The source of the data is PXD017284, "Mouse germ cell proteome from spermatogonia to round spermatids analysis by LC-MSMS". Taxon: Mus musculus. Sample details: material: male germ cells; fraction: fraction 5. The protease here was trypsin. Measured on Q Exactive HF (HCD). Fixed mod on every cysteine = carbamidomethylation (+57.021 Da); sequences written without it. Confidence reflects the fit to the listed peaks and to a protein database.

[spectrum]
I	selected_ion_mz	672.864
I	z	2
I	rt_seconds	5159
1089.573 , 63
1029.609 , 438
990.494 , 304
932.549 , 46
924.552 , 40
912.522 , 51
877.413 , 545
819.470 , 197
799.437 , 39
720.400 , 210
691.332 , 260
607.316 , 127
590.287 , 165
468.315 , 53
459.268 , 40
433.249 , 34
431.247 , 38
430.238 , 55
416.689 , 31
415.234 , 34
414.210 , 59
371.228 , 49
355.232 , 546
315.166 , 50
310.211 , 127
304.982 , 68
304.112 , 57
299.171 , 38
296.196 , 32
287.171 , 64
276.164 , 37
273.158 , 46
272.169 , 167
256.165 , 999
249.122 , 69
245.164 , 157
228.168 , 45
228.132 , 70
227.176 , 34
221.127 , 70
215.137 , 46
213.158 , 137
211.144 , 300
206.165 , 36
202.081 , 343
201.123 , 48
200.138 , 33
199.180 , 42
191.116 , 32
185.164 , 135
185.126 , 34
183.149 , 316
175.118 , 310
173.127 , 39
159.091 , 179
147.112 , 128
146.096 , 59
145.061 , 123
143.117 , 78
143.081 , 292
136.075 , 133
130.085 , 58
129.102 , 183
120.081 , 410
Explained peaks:
  256.165 b2
  355.232 b3
  877.413 y7
  175.118 y1
  990.494 y8
  143.081 b1
  691.332 y6
  159.091 W immonium
  590.287 y5
  213.158 internal-IV
  185.164 internal-IV-CO
  1089.573 y9
  468.315 b4
  228.168 a2
Sequence: (carb)-VIVLWTANTER 85% or other 15%
PTMs: carbamylation on the N-terminus
Molecular formula: C60H97N17O18
Calculated mass: 1343.7197 Da
Bond coverage: 7 of 10
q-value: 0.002
Source protein: Inositol-3-phosphate synthase 1 (Isyna1, Q9JHU9)
Residues: 223-233
Organism: Mus musculus
Residues the ladder does not order: A7-E10